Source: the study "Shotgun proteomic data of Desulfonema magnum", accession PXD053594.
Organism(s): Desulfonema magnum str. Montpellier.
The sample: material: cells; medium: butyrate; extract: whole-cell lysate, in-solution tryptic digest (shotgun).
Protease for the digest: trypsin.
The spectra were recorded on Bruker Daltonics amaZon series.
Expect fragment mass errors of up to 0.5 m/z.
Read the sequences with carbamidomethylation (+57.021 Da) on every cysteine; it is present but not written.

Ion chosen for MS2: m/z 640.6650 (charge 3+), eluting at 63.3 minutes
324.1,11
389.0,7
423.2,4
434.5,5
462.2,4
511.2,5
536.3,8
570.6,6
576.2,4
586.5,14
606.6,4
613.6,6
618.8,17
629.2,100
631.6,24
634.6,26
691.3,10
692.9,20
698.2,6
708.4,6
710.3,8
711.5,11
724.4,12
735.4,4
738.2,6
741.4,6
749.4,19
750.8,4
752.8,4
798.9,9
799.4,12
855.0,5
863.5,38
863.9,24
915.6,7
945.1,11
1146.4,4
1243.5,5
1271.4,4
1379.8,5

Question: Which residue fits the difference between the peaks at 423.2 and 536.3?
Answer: Gap of 113.1 observed, consistent with residue mass 113.1 for leucine or isoleucine (L/I).

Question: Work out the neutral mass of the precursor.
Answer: 1918.973 Da, calculated as (m/z − 1.00728) × 3.

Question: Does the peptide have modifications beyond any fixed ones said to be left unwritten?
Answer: None to report.

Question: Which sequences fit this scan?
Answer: GHEVIVCEESGHIGGLAR
Estimated probability: 99%

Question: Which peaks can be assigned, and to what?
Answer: {"324.1": "b3", "423.2": "b4", "434.5": "y9++", "536.3": "b5", "576.2": "y16+++", "586.5": "y6", "692.9": "y13++", "724.4": "b13++", "749.4": "y14++", "752.8": "b14++", "799.4": "y15++", "863.5": "y16++"}

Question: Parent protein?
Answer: NADH:flavin oxidoreductase/NADH oxidase family protein (dnm_012970, A0A975BH24), residues 403 to 420.

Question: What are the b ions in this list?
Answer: b3, b4, b5, b13 and b14.

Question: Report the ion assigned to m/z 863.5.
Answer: The signal at m/z 863.5 is annotated y16++: the last 16 residues (EVIVCEESGHIGGLAR), charge 2+.